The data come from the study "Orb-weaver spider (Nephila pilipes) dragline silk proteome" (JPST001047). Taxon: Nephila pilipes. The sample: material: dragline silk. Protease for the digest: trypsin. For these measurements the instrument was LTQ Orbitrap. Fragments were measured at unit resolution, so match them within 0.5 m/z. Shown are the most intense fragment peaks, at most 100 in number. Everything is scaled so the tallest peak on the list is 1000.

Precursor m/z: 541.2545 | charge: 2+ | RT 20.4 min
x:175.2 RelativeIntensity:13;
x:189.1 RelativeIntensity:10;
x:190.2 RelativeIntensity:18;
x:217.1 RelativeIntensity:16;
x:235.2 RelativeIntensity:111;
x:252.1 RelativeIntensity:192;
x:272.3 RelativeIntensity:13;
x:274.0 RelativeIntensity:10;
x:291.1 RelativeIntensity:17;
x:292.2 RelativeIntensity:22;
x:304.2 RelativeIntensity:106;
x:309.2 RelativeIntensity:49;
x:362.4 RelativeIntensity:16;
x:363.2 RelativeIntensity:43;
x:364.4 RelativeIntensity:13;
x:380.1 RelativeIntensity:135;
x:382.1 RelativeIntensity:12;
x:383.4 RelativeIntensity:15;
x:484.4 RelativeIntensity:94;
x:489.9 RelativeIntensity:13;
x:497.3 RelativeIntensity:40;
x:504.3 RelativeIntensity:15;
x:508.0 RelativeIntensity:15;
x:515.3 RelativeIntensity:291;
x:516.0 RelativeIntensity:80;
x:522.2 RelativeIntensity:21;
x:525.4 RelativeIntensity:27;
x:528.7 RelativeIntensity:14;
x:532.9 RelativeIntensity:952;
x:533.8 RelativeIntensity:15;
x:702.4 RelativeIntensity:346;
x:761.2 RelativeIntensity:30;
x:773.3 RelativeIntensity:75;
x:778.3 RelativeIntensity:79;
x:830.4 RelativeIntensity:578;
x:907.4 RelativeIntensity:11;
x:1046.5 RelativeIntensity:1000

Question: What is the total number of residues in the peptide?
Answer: Peptide length = 10 residues.

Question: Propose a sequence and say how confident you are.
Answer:
  NHGAPTAEER - near certain, 99%

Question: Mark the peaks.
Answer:
mz,ion
304.2,y2
504.3,y4
702.4,y6
773.3,y7
830.4,y8
484.4,y9(2+)
252.1,b2
309.2,b3
380.1,b4
778.3,b8
907.4,b9
235.2,b2-17
291.1,b3-18
292.2,b3-17
363.2,b4-17
761.2,b8-17

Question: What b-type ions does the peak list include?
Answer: b2, b3, b4, b8 and b9.

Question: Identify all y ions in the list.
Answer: y2, y4, y6, y7, y8 and y9.

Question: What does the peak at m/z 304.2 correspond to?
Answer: m/z 304.2 is identified as y2, representing the last 2 residues (ER), charge 1+.